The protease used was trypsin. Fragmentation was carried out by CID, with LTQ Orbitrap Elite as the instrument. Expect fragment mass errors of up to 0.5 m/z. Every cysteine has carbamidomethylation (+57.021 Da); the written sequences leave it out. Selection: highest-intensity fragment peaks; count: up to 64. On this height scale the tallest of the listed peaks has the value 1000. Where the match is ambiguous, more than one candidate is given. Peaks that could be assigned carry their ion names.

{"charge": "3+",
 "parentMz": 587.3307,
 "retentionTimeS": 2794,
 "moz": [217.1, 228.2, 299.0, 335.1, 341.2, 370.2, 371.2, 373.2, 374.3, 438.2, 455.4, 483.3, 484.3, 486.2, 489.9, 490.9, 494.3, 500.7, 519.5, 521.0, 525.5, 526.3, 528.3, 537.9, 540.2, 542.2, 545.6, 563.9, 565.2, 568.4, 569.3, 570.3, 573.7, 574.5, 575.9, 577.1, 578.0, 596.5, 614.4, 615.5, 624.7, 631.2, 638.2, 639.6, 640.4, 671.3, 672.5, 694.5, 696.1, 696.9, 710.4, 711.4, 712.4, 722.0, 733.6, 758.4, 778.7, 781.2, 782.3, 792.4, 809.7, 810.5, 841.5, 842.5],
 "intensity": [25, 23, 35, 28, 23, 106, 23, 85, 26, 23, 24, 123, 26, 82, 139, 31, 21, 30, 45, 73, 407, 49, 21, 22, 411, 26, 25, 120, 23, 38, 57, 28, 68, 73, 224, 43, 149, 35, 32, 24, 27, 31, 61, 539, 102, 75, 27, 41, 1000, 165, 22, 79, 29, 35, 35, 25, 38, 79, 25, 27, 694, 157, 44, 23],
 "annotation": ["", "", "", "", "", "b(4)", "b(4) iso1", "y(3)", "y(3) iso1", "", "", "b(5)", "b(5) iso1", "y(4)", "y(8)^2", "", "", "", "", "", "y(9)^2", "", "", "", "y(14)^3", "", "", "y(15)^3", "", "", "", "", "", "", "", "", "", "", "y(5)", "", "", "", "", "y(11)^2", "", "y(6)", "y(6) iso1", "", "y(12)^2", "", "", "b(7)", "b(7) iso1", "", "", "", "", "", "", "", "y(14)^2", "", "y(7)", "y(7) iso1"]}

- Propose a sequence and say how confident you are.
  - AAGK(ac)LLDAHK(ac)GQLPTR | fairly confident

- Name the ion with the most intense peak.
  m/z 696.1, ion y(12)^2, the last 12 residues (LLDAHKGQLPTR), charge 2+.